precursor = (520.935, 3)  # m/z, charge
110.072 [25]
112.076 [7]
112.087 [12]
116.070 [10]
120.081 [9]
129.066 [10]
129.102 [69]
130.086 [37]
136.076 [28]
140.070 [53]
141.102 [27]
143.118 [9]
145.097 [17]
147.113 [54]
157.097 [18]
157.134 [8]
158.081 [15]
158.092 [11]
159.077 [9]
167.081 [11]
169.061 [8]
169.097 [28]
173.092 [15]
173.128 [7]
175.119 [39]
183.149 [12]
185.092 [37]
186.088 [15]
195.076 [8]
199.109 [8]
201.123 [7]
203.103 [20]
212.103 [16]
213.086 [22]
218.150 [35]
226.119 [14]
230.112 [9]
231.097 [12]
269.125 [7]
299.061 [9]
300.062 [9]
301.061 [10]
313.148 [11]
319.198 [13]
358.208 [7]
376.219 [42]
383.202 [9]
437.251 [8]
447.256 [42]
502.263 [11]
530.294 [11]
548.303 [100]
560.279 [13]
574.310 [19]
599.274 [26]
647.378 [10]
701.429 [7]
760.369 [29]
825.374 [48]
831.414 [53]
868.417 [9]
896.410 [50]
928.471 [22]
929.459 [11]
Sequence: ETTERPEAVTAGTAK
Confidence: high, 99%
Bonds covered: 8 of 14
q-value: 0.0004
From protein: UDP-N-acetylglucosamine 2-epimerase (non-hydrolyzing) (Synpcc7942_0552, Q31QT5)
Protein's organism: Synechococcus elongatus
Fragment assignments: immonium R-NH3 at 112.09 | AG internal at 129.07 | y1-H2O at 129.10 | y1-NH3 at 130.09 | TA-CO internal at 145.10 | y1 at 147.11 | GT internal at 159.08 | TA internal at 173.09 | y2-NH3 at 201.12 | a2 at 203.10 | TAG-H2O internal at 212.10 | b2-H2O at 213.09 | y2 at 218.15 | TAG internal at 230.11 | b2 at 231.10 | y3 at 319.20 | y4-H2O at 358.21 | y4 at 376.22 | ERP internal at 383.20 | y5 at 447.26 | y6-H2O at 530.29 | y6 at 548.30 | b5-H2O at 599.27 | y7 at 647.38 | b7-H2O at 825.37 | b8-H2O at 896.41

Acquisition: The sample was prepared from Synechococcus elongatus PCC 7942 = FACHB-805. Sample conditions: strain: PCC 7942; material: cells; genotype: sucrose export strain (CscB-SPS); extract: streptavidin-enriched biotinylated proteins; comparison: CikB-APEX2 bait versus parent strain without fusion. Cleaved with trypsin. Tandem mass spectra were obtained on Q Exactive. The peak lists were processed by MaxQuant, which moves fragments of known charge to their 1+ m/z.